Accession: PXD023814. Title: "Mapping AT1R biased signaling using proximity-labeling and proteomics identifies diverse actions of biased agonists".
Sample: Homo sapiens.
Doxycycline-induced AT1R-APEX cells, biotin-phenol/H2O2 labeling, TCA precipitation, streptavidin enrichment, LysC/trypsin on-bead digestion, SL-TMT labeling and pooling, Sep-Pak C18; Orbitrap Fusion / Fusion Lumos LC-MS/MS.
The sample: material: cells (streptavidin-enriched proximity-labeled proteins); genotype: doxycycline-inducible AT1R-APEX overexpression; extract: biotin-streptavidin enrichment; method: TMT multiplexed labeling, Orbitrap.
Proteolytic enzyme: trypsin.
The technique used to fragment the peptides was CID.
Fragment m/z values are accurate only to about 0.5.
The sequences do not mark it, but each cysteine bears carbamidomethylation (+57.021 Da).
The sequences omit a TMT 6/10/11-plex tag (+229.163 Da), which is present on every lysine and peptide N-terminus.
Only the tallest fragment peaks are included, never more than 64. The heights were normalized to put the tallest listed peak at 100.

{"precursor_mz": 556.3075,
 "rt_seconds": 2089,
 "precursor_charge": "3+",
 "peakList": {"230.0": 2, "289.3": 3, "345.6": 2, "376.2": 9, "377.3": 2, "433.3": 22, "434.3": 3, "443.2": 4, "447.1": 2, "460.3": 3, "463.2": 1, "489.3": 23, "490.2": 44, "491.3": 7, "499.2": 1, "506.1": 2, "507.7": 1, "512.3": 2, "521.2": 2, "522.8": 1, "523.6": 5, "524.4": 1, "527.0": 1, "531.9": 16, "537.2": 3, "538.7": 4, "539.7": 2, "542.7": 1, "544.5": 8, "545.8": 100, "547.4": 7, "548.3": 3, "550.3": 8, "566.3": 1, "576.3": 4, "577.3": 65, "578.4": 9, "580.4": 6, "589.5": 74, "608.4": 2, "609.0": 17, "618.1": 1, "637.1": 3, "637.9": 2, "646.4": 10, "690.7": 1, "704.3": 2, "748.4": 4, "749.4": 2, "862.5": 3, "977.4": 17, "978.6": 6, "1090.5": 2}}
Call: EEFINDISGGK [0.99]
Formula: C68[13C]8H121N15[15N]2O24 | Monoisotopic mass: 1665.8979 Da | Precursor mass error: +1.6 ppm | Explained intensity: 83% | Cleavages seen: 7 of 10 | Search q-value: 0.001 | Protein match: Activating signal cointegrator 1 complex subunit 1 (ASCC1, Q8N9N2) | Position in protein: 233-243 | Taxon: Homo sapiens | Precursor neutral mass: 1665.901 Da
Ion assignments: b7++ at 545.8, b8++ at 589.5, y4 at 577.3, y3 at 490.2, b6++ at 489.3, y2 at 433.3, b9-H2O++ at 609.0, b6 at 977.4, b10++ at 646.4, y4 M+1 at 578.4, y1 at 376.2, precursor-H2O+++ at 550.3, y3 M+1 at 491.3, b8-H2O++ at 580.4, b6 M+1 at 978.6, b4 at 748.4, b5 at 862.5, y2 M+1 at 434.3, y4++ at 289.3, y1 M+1 at 377.3, b4 M+1 at 749.4